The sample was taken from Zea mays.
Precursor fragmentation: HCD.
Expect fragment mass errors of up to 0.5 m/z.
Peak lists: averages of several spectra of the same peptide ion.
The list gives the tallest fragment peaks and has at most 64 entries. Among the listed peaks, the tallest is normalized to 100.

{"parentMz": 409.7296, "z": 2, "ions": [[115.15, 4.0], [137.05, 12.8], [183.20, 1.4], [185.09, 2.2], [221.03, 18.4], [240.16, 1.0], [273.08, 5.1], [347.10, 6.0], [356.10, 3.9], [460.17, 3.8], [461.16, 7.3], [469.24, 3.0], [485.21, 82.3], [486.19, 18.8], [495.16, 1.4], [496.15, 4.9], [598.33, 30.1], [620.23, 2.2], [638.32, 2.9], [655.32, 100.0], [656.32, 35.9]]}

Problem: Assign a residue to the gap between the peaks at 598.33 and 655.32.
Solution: The match is glycine (G): gap 56.99, residue mass 57.02.

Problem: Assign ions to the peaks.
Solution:
ion	m/z
y4+	485.21
y5+	598.33
y6+	655.32
b2+	221.03
y6-NH3+	638.32
y4+ iso1	486.19
y6+ iso1	656.32

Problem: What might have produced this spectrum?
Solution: {"YGINVPR": 0.95}

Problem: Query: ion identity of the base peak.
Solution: m/z 655.32 corresponds to y6+, i.e. the last 6 residues (GINVPR), charge 1+.